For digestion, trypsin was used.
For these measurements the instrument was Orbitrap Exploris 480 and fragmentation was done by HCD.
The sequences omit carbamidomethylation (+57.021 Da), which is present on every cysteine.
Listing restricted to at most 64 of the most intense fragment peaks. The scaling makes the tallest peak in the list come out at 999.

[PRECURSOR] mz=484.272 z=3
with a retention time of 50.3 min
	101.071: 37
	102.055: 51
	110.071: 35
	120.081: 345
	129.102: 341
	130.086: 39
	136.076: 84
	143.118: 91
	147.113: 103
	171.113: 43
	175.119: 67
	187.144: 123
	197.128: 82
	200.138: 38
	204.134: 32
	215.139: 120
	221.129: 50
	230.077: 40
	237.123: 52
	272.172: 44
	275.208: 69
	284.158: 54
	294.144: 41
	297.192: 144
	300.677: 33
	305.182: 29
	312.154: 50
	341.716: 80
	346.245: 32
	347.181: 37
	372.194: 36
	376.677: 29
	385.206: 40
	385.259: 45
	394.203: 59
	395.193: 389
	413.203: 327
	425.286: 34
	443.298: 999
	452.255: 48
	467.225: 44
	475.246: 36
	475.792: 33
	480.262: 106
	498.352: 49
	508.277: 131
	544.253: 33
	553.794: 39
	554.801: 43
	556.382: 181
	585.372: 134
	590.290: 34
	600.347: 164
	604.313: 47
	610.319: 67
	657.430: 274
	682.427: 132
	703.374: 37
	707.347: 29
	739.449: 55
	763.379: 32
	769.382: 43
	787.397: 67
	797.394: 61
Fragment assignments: 175.119: y1, 272.172: y2, 385.259: y3, 585.372: y5, 682.427: y6, 341.716: y6 2+, 739.449: y7, 769.382: b7, 312.154: b5-H2O 2+, 376.677: b7-NH3 2+, 110.071: imm(H), 120.081: imm(F)
Ranked matches: {"KHNFNAGPSILPR": "fairly confident"}
Modified residues: none | Calculated mass: 1449.7841 Da | Intensity explained: 17% | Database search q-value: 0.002 | Stretches of unproven order: K1-A6, S9-I10